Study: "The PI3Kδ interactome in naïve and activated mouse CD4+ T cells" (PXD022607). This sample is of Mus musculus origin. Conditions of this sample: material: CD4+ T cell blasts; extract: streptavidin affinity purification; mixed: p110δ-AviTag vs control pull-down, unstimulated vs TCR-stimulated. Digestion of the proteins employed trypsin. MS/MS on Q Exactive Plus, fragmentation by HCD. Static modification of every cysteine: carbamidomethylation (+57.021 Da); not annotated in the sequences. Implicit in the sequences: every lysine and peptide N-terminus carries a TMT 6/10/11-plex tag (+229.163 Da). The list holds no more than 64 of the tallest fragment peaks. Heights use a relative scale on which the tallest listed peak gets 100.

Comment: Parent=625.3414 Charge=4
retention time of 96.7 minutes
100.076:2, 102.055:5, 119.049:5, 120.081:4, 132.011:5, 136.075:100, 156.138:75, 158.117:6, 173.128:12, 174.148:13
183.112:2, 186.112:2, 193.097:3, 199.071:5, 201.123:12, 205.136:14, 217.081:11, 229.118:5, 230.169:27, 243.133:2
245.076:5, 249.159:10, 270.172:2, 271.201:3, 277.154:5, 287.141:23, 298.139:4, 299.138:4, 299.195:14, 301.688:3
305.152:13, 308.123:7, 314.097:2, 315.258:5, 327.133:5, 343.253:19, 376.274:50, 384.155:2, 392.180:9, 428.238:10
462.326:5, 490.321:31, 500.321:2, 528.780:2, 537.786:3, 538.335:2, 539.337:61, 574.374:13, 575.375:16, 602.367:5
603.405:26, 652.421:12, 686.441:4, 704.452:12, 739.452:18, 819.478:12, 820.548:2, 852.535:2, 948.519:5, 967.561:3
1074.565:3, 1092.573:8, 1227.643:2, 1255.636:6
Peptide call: LFLTN[Deamidated]ESGYYLDISLYK
Estimated confidence: 0.99
Chemical formula: C113[13C]8H182N20[15N]2O34 | Monoisotopic mass: 2497.3398 Da | Precursor mass error: -1.3 ppm | Matched intensity: 68% | Bonds covered: 14 of 16 | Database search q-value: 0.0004 | Protein: Acetyl-CoA carboxylase 1 (Acaca, Q5SWU9) | Location: 1529-1545 | Taxon: Mus musculus
Labelled peaks: 102.055 -> immonium E, 120.081 -> immonium F, 136.075 -> immonium Y, 173.128 -> int(IS-CO), 183.112 -> int(IS-H2O), 199.071 -> int(TN[Deamidated]-H2O), 201.123 -> int(IS), 217.081 -> int(TN[Deamidated]), 229.118 -> int(LD), 230.169 -> intact tag, 245.076 -> int(N[Deamidated]E), 249.159 -> int(YL-CO), 270.172 -> y_2++, 277.154 -> int(YL), 299.138 -> int(YY-CO), 308.123 -> int(SGY), 315.258 -> a_1, 327.133 -> int(YY), 343.253 -> b_1, 376.274 -> y_1, 384.155 -> int(GYY), 392.180 -> int(YLD), 462.326 -> a_2, 490.321 -> b_2, 539.337 -> y_2, 603.405 -> b_3, 652.421 -> y_3, 686.441 -> b_4-H2O, 704.452 -> b_4, 739.452 -> y_4, 819.478 -> b_5, 852.535 -> y_5, 948.519 -> b_6, 967.561 -> y_6, 1074.565 -> b_8-H2O, 1092.573 -> b_8, 1227.643 -> a_9, 1255.636 -> b_9